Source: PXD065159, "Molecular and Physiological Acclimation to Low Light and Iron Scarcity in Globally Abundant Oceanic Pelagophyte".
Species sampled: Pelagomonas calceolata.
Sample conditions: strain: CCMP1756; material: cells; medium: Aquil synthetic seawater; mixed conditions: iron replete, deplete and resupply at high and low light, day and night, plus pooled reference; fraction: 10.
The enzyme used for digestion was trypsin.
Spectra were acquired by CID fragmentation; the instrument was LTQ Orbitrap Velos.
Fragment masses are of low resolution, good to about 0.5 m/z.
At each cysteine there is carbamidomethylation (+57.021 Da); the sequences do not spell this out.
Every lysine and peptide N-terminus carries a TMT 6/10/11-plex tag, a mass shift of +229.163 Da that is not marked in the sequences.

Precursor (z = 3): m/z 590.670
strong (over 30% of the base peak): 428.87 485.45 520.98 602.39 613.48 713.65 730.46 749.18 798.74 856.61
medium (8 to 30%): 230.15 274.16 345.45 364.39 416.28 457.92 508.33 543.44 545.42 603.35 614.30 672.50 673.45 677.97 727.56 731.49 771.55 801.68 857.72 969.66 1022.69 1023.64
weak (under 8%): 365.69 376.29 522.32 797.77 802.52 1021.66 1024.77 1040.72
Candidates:
  IAEALELAQGEAAVR: very strong, 99%
PTMs: only the fixed ones; Formula: C74[13C]4H133N20[15N]O25; Theoretical neutral mass: 1768.9886 Da; Explained intensity: 83%; Bonds covered: 11 of 14; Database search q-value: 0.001; Organism: Pelagomonas calceolata; Neutral mass: 1768.988 Da; Residues the ladder does not order: I1-E3, A4-L5
Ions assigned: y2+ 274.16, y3+ 345.45, b5++ 364.39, y7++ 365.69, y4+ 416.28, b6++ 428.87, y9++ 457.92, b7++ 485.45, b8++ 520.98, y10++ 522.32, b3+ 543.44, y5+ 545.42, y6+ 602.39, y6+ M+1 603.35, b10++ 613.48, b11++ 677.97, b12++ 713.65, b5+ 727.56, y7+ 730.46, y7+ M+1 731.49, b13++ 749.18, b14++ 798.74, b6+ 856.61, b6+ M+1 857.72, b7+ 969.66, b8-H2O+ 1022.69, b8+ 1040.72